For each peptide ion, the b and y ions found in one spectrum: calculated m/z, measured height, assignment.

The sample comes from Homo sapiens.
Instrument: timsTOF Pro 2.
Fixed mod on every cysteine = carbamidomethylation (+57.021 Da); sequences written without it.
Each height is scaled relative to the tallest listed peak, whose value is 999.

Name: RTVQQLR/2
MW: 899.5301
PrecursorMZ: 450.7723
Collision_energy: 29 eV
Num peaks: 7
357.22 612 b3
485.28 218 b4
544.32 500 y4
613.34 725 b5
643.39 596 y5
726.43 999 b6
744.44 483 y6

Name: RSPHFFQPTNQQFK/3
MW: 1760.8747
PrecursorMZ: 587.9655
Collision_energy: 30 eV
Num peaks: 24
294.18 178 y2
313.16 175 b5(2+)
341.19 188 b3
386.70 232 b6(2+)
422.24 193 y3
431.72 216 y7(2+)
450.73 306 b7(2+)
478.25 394 b4
550.30 26 y4
569.29 59 y9(2+)
606.80 219 b10(2+)
625.32 80 b5
664.34 270 y5
670.83 214 b11(2+)
734.86 178 b12(2+)
765.39 209 y6
772.39 118 b6
803.39 273 y13(2+)
862.44 999 y7
900.45 278 b7
990.50 160 y8
1098.55 209 b9
1137.57 149 y9
1284.64 129 y10

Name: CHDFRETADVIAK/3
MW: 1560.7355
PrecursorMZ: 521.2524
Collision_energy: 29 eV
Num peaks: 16
298.10 286 b2
331.23 199 y3
413.12 342 b3
423.17 251 b6(2+)
509.21 196 b8(2+)
545.33 216 y5
560.19 242 b4
566.73 999 b9(2+)
575.32 564 y10(2+)
616.26 298 b10(2+)
616.37 362 y6
632.83 298 y11(2+)
672.80 234 b11(2+)
701.36 196 y12(2+)
1132.45 166 b9
1231.52 102 b10

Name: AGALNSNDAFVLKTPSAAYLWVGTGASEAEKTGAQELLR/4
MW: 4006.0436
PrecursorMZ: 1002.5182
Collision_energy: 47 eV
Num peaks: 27
427.23 689 b5
444.25 565 y8(2+)
672.86 668 y12(2+)
701.87 544 b14(2+)
716.38 613 y13(2+)
729.43 400 y6
780.40 296 y15(2+)
786.45 510 y7
793.91 531 b16(2+)
814.37 386 b9
830.93 999 y16(2+)
859.44 496 y17(2+)
887.49 558 y8
908.97 765 y18(2+)
961.44 269 b10
1002.01 338 y19(2+)
1003.02 523 b20(2+)
1015.59 331 y9
1058.56 393 y20(2+)
1140.09 227 y21(2+)
1173.59 227 b12
1175.61 324 y22(2+)
1301.68 455 b13
1303.17 386 y25(2+)
1353.69 572 y26(2+)
1402.73 627 b14
1560.79 462 b31(2+)

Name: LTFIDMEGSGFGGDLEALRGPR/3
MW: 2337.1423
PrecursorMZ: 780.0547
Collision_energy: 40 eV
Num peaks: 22
215.14 259 b2
329.19 437 y3
362.21 442 b3
456.27 543 y8(2+)
570.81 476 y11(2+)
590.32 360 b5
669.42 634 y6
672.85 442 y13(2+)
716.37 360 y14(2+)
721.36 120 b6
744.88 408 y15(2+)
809.40 408 y16(2+)
850.40 202 b7
874.92 447 y17(2+)
911.54 187 y8
932.44 970 y18(2+)
988.98 999 y19(2+)
994.46 547 b9
1026.57 312 y9
1062.51 500 y20(2+)
1113.04 432 y21(2+)
1488.76 235 y15

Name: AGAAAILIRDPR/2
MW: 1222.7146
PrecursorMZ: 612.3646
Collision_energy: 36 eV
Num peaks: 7
272.17 591 y2
342.18 403 b5
455.26 260 b6
837.53 260 b9
882.55 251 y7
952.56 999 b10
953.59 161 y8

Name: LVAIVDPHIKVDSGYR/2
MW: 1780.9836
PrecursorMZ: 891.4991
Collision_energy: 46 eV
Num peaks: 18
284.20 702 b3
397.28 845 b4
482.24 428 y4
496.35 746 b5
597.26 593 y5
611.38 999 b6
696.33 318 y6
824.43 582 y7
845.49 746 b8
937.51 263 y8
958.57 922 b9
1074.57 351 y9
1086.67 461 b10
1171.62 900 y10
1286.65 417 y11
1300.76 560 b12
1385.72 724 y12
1569.84 362 y14

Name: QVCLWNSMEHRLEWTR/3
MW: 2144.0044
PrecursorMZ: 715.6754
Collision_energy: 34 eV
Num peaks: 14
228.13 465 b2
388.16 488 b3
430.74 593 y6(2+)
501.25 511 b4
629.31 610 y9(2+)
672.83 308 y10(2+)
704.37 349 y5
729.85 964 y11(2+)
801.37 546 b6
822.89 743 y12(2+)
879.43 999 y13(2+)
959.45 552 y14(2+)
997.53 209 y7
1008.98 395 y15(2+)

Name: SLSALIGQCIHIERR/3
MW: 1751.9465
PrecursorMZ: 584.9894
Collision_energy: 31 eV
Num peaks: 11
288.16 305 b3
359.19 235 b4
472.28 268 b5
492.26 132 y7(2+)
556.29 386 y8(2+)
584.80 999 y9(2+)
585.36 231 b6
641.35 753 y10(2+)
697.89 705 y11(2+)
733.41 353 y12(2+)
776.92 922 y13(2+)

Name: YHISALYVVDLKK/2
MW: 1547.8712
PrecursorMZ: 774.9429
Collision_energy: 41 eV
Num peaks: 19
301.13 999 b2
388.29 589 y3
414.21 687 b3
501.25 865 b4
503.32 633 y4
572.28 419 b5
602.39 526 y5
685.37 892 b6
701.46 562 y6
848.43 553 b7
864.52 803 y7
947.50 366 b8
977.60 963 y8
1046.57 321 b9
1048.64 464 y9
1135.67 687 y10
1161.59 268 b10
1248.76 518 y11
1274.68 232 b11

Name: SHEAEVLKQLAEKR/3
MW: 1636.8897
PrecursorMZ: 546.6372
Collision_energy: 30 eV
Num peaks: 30
225.10 217 b2
303.21 481 y2
308.69 497 y5(2+)
354.14 629 b3
372.72 529 y6(2+)
425.18 328 b4
432.26 285 y3
436.77 375 y7(2+)
447.74 666 b8(2+)
493.31 951 y8(2+)
503.29 930 y4
511.77 550 b9(2+)
542.85 592 y9(2+)
554.22 391 b5
568.31 539 b10(2+)
607.37 502 y10(2+)
616.38 915 y5
642.89 592 y11(2+)
653.29 539 b6
668.35 523 b12(2+)
707.41 719 y12(2+)
732.40 539 b13(2+)
744.44 999 y6
766.37 745 b7
872.53 629 y7
894.47 338 b8
985.62 270 y8
1022.53 322 b9
1084.68 328 y9
1206.65 312 b11

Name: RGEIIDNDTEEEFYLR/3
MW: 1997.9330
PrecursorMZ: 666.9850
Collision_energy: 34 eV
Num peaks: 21
288.20 457 y2
343.17 522 b3
364.19 255 y5(2+)
451.27 738 y3
456.26 614 b4
569.34 438 b5
572.27 346 b10(2+)
598.33 568 y4
601.27 287 y9(2+)
636.79 424 b11(2+)
684.37 999 b6
727.38 575 y5
774.84 464 b13(2+)
798.41 810 b7
856.42 424 y6
913.44 712 b8
985.46 300 y7
1014.49 418 b9
1086.51 444 y8
1143.53 281 b10
1201.54 346 y9

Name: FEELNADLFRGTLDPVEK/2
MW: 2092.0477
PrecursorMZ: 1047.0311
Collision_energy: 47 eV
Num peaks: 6
406.16 488 b3
472.28 999 y4
519.24 397 b4
819.35 236 b7
1014.56 595 y9
1621.79 313 b14